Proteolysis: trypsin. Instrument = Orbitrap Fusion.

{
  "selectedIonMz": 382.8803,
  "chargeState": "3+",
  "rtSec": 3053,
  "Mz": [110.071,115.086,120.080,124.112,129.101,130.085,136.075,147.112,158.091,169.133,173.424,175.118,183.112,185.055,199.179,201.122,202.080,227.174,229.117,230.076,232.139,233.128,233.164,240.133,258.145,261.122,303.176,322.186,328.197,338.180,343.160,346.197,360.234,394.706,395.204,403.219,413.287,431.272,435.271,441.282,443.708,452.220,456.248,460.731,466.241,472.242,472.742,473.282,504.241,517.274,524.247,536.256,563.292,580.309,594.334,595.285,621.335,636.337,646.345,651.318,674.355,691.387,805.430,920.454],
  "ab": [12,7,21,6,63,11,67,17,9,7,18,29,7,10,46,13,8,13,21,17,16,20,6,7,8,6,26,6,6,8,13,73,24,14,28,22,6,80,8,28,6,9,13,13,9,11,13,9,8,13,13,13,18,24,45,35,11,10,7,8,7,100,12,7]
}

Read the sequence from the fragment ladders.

The 3+ precursor ion, m/z 382.8803, has neutral mass 1145.619 Da.

The y-ion series, read from the C-terminus, with a start of 19.018 (water plus a proton):
y1 147.112: +128.094 = K
y3 360.234: +213.122 = possibly G + R, or N + V (order not shown)
y4 431.272: +71.038 = A
y5 594.334: +163.062 = Y
y6 691.387: +97.053 = P
y7 805.430: +114.043 = N
y8 920.454: +115.024 = D
Gap from the last y ion to MH+: 226.17 = a gap consistent with L/I + L/I

b-ion series, N-terminus onward, starting at 1.007 (a proton):
b2 227.174: +226.167 = a gap consistent with L/I + L/I
b4 456.248: +229.074 = possibly D + N (order not shown)

That gives [gap 226.167]DNPYA[gap 213.122]K; these steps do not settle the rest.

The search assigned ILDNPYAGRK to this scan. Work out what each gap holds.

Gap 226.167 -> IL (226.168)
Gap 213.122 -> GR (213.123)
The peptide's calculated mass is 1145.619 Da.

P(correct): 99%
Fragment ions: [(129.101, "y1-H2O"), (130.085, "y1-NH3"), (136.075, "imm Y"), (147.112, "y1"), (199.179, "a2"), (201.122, "LD-CO internal"), (202.080, "DN-CO internal"), (227.174, "b2"), (229.117, "LD internal"), (230.076, "DN internal"), (233.128, "PY-CO internal"), (261.122, "PY internal"), (343.160, "LDN internal"), (346.197, "y6++"), (360.234, "y3"), (394.706, "y7-NH3++"), (403.219, "y7++"), (431.272, "y4"), (452.220, "y8-NH3++"), (456.248, "b4"), (460.731, "y8++"), (517.274, "y9++"), (594.334, "y5"), (674.355, "y6-NH3"), (691.387, "y6"), (805.430, "y7"), (920.454, "y8")]
Likely interfering peptide: KAQIIAEYGR, 3+, precursor 383.55. Ions: y1 175.118, y2 232.139, b3 328.197, y3 395.204, b4 441.282, y4 524.247, y5 595.285